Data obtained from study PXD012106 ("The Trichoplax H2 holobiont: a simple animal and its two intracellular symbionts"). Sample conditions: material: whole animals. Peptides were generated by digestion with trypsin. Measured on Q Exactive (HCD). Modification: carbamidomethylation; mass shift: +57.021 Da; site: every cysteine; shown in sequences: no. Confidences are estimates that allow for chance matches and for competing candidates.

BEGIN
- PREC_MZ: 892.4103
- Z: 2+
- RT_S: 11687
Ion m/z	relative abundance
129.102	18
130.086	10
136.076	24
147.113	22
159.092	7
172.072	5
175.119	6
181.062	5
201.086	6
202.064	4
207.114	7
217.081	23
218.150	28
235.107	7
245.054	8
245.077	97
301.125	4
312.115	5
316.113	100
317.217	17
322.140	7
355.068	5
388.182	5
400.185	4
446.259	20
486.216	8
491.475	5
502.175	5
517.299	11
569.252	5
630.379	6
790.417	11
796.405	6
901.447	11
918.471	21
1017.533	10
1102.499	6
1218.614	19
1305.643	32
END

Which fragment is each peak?
y(1)+ +K: 147.113
y(2)+ +A: 218.150
y(3)+ +V: 317.217
y(4)+ +E: 446.259
y(5)+ +A: 517.299
y(6)+ +L: 630.379
y(7)+ +C: 790.417
y(8)+ +Q: 918.471
y(9)+ +V: 1017.533
y(11)+ +SN: 1218.614
y(12)+ +S: 1305.643
b(2)+ +DE: 245.077
b(3)+ +A: 316.113
y(1)-H2O+: 129.102
y(1)-NH3+: 130.086
y(8)-NH3+: 901.447
a(2)+: 217.081
internal EA: 201.086
internal AY-CO: 207.114
internal AY: 235.107
internal AYS: 322.140
internal SSNV: 388.182
immonium Y: 136.076

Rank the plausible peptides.
DEAYSSNVQCLAEVAK (prob. 0.99)

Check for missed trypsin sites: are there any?
Zero missed sites.

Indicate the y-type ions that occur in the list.
y1, y2, y3, y4, y5, y6, y7, y8, y9, y11 and y12.

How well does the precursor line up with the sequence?
The mass error is -1.9 ppm, as the calculated m/z is 892.4120.